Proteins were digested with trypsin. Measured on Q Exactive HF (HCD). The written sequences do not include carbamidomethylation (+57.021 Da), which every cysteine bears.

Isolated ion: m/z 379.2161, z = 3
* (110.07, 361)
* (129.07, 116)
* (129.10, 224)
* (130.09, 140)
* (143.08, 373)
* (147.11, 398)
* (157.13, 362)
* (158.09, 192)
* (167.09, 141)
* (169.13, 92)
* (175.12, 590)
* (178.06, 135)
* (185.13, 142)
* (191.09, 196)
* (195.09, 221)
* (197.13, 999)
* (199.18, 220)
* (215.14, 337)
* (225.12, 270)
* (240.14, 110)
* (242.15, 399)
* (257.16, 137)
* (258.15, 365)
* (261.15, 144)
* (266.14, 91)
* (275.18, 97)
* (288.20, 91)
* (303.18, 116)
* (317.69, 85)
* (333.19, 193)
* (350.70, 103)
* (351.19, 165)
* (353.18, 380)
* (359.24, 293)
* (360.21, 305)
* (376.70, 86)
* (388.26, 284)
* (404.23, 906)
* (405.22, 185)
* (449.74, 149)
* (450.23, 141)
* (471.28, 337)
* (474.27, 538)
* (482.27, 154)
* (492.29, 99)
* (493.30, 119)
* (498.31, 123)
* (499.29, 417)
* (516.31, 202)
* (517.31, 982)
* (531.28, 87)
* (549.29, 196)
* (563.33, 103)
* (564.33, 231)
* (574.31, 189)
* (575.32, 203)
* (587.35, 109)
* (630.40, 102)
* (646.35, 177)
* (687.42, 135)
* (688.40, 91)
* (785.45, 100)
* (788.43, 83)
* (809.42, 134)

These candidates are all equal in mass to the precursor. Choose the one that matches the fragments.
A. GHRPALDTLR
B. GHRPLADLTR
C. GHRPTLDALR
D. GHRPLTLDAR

Answer: C
Series b and y, matched ions: 7 for A, 7 for B, 11 for C and 8 for D.

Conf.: 99%
Assignments:
y1+	175.12
y2+	288.20
y3+	359.24
y4+	474.27
y5+	587.35
y6+	688.40
y7+	785.45
y8++	471.28
y9+++	360.21
b2+	195.09
b3+	351.19
b5+	549.29
y1-NH3+	158.09
b5-H2O+	531.28
b5-H2O++	266.14
a2+	167.09
imm(H)	110.07